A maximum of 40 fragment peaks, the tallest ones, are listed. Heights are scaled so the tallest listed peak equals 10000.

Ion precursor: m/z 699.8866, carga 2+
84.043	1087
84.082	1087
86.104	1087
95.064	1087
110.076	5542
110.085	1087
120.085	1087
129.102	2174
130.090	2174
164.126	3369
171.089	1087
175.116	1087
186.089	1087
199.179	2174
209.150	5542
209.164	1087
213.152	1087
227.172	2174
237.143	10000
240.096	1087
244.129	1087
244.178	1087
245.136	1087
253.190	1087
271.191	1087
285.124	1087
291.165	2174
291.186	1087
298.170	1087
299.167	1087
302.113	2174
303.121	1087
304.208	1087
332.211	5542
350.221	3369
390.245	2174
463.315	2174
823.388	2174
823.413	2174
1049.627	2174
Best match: HVILIMTSNVGSK
How sure: almost certain
Molecular formula: C61H107N17O18S
Precursor mass error: -8.2 ppm
Matched intensity: 55%
Bonds covered: 6 of 12
Interpreted peaks:
84.082 → imm(K-NH3)
110.076 → imm(H)
129.102 → y1-H2O
130.090 → y1-NH3
209.150 → a2
237.143 → b2
244.129 → internal VGS
291.165 → y3
332.211 → b3-H2O
350.221 → b3
390.245 → y4
463.315 → b4
823.388 → y8

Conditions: Experimental condition: organism: Helicobacter pylori. Digestion of the proteins employed trypsin.